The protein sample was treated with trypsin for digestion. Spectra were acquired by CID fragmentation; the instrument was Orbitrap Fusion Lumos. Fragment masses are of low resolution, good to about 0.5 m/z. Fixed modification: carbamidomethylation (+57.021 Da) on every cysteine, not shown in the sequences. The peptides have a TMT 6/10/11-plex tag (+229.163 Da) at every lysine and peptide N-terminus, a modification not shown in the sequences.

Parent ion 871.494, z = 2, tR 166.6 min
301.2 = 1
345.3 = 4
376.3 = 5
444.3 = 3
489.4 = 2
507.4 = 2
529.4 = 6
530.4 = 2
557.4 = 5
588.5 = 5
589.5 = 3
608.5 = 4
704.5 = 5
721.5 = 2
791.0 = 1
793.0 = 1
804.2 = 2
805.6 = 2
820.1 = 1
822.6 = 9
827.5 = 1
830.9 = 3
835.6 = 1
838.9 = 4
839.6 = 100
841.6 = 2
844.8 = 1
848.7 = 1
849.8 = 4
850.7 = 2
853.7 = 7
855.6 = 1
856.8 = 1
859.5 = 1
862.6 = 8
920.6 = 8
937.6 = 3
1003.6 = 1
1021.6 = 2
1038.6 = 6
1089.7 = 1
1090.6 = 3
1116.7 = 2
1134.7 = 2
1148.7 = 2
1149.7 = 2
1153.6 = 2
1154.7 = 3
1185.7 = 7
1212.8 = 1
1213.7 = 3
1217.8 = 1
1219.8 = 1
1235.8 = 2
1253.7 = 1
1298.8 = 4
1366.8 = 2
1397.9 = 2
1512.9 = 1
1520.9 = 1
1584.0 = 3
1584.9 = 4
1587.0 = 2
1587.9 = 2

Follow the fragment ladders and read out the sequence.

Neutral mass 1740.973 Da (precursor m/z 871.494, 2+).

y series, read from the C-terminus, starting from water plus a proton (19.018):
y1 376.3: +357.3 = K(+229.16)
y2 507.4: +131.1 = M
y3 608.5: +101.1 = T
y4 721.5: +113.0 = L/I
y5 822.6: +101.1 = T
y6 937.6: +115.0 = D
y7 1038.6: +101.0 = T
y8 1185.7: +147.1 = F
y9 1298.8: +113.1 = L/I
Intact peptide (MH+) less the final y ion: 443.2 = a gap consistent with D + V, or L/I + T, after taking off the terminal +229.16

b series | from N-terminus | start H+ (1.007):
b1 345.3: +344.3 = D with the terminal +229.16
b2 444.3: +99.0 = V
b3 557.4: +113.1 = L/I
b(n) 920.6: +363.2 = a gap, left open
b(n) 1134.7: +214.1 = a gap consistent with D + V, or L/I + T
b(n) 1235.8: +101.1 = T
b(n) 1366.8: +131.0 = M
From the end of the b ladder to the whole peptide (MH+, less water): 357.2 = K(+229.16)

It matches DVLFTDTITMK, which is 1740.974 Da by calculation. The masses do not tell L from I, so that choice is not read from the ladders.

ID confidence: near certain, 99%
Assigned peaks: 345.3 b1 | 376.3 y1 | 444.3 b2 | 507.4 y2 | 529.4 a3 | 557.4 b3 | 608.5 y3 | 721.5 y4 | 822.6 y5 | 862.6 prec-H2O 2+ | 920.6 b6 | 937.6 y6 | 1003.6 b7-H2O | 1038.6 y7 | 1116.7 b8-H2O | 1134.7 b8 | 1185.7 y8 | 1217.8 b9-H2O | 1235.8 b9 | 1298.8 y9 | 1366.8 b10